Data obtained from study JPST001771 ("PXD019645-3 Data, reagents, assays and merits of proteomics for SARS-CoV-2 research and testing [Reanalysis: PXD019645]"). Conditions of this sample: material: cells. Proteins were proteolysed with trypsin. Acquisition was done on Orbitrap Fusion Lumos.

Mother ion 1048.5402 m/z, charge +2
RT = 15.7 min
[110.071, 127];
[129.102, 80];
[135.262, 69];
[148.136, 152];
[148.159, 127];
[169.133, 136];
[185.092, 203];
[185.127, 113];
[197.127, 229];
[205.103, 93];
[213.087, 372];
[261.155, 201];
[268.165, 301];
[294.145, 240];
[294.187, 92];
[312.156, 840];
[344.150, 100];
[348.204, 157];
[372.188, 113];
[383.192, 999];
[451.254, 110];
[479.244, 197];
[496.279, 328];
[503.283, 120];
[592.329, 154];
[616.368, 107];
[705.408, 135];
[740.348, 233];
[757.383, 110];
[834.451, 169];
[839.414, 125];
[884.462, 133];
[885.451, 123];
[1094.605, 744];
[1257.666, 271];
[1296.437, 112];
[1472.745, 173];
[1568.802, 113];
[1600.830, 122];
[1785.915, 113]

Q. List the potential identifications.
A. DPVALEDVYPIHMILENK, probability 0.99

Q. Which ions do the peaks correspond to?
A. 110.071 = imm(H) | 129.102 = y1-H2O | 169.133 = int PV-CO | 185.092 = a2 | 185.127 = int AL | 197.127 = int PV | 213.087 = b2 | 261.155 = y2 | 268.165 = int PVA | 294.145 = b3-H2O | 312.156 = b3 | 348.204 = int PIH | 372.188 = y3-H2O | 383.192 = b4 | 479.244 = int PIHM | 496.279 = b5 | 503.283 = y4 | 592.329 = int PIHMI | 616.368 = y5 | 705.408 = int PIHMIL | 740.348 = b7 | 839.414 = b8 | 884.462 = y7 | 1094.605 = y9 | 1257.666 = y10

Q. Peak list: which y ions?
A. y2, y4, y5, y7, y9 and y10.

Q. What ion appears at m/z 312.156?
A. The identity of the m/z 312.156 peak is b3: the first 3 residues (DPV), charge 1+.